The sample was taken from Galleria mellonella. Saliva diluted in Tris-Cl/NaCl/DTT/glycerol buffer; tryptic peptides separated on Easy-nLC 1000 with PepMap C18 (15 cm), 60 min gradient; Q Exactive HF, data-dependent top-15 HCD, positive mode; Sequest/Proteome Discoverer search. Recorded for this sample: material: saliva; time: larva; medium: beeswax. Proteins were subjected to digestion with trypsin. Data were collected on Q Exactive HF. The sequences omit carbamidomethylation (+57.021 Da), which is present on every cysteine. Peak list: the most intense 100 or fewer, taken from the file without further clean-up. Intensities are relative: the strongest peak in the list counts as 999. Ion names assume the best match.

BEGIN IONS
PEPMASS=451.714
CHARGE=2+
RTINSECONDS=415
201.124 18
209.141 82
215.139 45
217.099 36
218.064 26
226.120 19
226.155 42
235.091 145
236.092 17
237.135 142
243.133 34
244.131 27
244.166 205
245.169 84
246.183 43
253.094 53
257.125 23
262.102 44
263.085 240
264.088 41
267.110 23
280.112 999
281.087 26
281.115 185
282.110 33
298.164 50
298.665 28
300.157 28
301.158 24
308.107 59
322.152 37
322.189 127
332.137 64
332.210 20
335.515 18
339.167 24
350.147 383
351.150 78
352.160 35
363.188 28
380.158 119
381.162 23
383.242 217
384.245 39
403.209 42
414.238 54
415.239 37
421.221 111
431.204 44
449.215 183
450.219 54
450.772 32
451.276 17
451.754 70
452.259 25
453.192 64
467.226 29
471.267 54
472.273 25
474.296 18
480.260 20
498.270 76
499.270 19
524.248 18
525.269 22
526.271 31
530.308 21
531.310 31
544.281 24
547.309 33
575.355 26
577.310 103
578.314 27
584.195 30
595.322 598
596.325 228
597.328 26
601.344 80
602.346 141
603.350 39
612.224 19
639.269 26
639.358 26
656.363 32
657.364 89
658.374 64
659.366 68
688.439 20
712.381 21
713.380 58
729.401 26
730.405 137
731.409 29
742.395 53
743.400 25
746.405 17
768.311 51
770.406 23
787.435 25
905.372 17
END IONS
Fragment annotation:
y2	246.183
a2	280.112
a2 M+1	281.115
y5++	298.164
y5++ M+1	298.665
b2	308.107
int(PDH)	350.147
int(PDH) M+1	351.150
int(DHV)	352.160
y6-NH3++	363.188
y3	383.242
y3 M+1	384.245
int(PDHV)	449.215
int(PDHV) M+1	450.219
y4-H2O	480.260
y4	498.270
y4 M+1	499.270
y5-H2O	577.310
y5-H2O M+1	578.314
y5	595.322
y5 M+1	596.325
y5 M+2	597.328
y6	742.395
y6 M+1	743.400
ID: CFPDHVK [0.98]
PTMs: only the fixed ones; Molecular formula: C40H59N11O11S; Calculated monoisotopic mass: 901.4116 Da; Explained intensity: 49%; Cleavages seen: 5 of 6; Taxon: Galleria mellonella; Residues the ladder does not order: V6-K7